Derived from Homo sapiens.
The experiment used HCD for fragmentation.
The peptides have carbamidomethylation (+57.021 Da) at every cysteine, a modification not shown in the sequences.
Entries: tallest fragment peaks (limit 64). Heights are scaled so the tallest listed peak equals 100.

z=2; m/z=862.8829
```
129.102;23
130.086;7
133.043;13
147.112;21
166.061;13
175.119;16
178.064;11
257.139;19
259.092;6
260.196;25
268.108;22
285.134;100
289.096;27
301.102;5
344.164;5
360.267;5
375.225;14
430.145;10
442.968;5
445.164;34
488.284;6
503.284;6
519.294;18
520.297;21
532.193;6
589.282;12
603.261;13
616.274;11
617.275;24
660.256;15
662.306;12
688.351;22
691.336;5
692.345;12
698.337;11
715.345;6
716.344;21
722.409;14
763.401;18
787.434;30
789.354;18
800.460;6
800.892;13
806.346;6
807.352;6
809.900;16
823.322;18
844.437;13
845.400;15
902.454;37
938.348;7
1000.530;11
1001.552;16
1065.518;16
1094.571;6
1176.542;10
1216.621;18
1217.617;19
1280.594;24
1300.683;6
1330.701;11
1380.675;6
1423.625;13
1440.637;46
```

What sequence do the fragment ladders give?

With m/z 862.8829 and charge 2+, the precursor has a neutral mass of 1723.751 Da.

From the C-terminus, the y series, with water plus one proton (19.018) as its origin:
y1 147.112: +128.094 = K
y2 260.196: +113.084 = L/I
y3 375.225: +115.029 = D
y4 503.284: +128.059 = Q
y? 787.434: +284.150 = a gap (could be Q + R, in either order)
y? 902.454: +115.020 = possibly D
y? 1065.518: +163.064 = Y
y? 1280.594: +215.076 = a gap (could be N + T, or Q + S, in either order)
y? 1440.637: +160.043 = C(+57.02)
Last y -> MH+ (whole peptide): 284.12 = a gap (could be F + H, in either order)

The b ladder begins at 1.007 (a proton) and is read from the N-terminus:
b2 285.134: +284.127 = a gap (could be F + H, in either order)
b3 445.164: +160.030 = C(+57.02)
b4 532.193: +87.029 = S
b5 660.256: +128.063 = Q
b6 823.322: +163.066 = Y
b7 938.348: +115.026 = possibly D

These singly charged ions give only part of the sequence: [284.127]CSQY[115.026][284.150]QDLK. L stands for leucine or isoleucine, which have the same mass.

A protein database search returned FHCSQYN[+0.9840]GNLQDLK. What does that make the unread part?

FH weighs 284.127, for the gap of 284.127.
N[+0.9840] weighs 115.027, for the gap of 115.026.
GNL weighs 284.148, for the gap of 284.150.
Whole peptide: calculated 1723.762 Da, measured 1723.751.

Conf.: 90%
Identified fragments:
- 129.102: y1-H2O
- 130.086: y1-NH3
- 133.043: Imm-C(cam)
- 147.112: y1
- 257.139: a2
- 260.196: y2
- 285.134: b2
- 375.225: y3
- 445.164: b3
- 503.284: y4
- 532.193: b4
- 660.256: b5
- 787.434: y7
- 789.354: y13^2+
- 823.322: b6
- 902.454: y8
- 938.348: b7
- 1065.518: y9
- 1176.542: y10-NH3
- 1280.594: y11
- 1423.625: y12-NH3
- 1440.637: y12